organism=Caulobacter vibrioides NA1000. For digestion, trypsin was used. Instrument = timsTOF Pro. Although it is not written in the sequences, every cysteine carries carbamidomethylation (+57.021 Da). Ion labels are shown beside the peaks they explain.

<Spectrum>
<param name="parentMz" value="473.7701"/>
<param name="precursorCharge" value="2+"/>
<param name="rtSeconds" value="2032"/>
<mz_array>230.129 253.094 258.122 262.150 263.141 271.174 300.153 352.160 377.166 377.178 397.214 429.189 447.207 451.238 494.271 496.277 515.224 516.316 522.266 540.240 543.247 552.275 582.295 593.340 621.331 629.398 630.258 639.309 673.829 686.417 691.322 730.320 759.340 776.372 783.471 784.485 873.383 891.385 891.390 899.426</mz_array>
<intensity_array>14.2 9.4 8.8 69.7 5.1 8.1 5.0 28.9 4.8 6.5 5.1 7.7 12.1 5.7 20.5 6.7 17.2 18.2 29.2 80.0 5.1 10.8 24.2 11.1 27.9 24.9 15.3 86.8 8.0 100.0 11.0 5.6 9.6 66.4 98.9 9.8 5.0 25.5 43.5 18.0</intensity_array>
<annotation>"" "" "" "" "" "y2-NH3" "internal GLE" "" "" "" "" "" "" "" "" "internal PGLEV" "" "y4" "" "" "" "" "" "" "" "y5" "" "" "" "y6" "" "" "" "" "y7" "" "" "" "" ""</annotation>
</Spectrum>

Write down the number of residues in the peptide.
8 residues.

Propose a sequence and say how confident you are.
YPGLEVIR
Conf.: firm, 99%
Probably co-isolated: AWGLVDHVYDSR, 3+, precursor 473.23. Ions: b2 258.122, y2 262.150, y3 377.178, y4 540.240, y5 639.309, y6 776.372, y7 891.390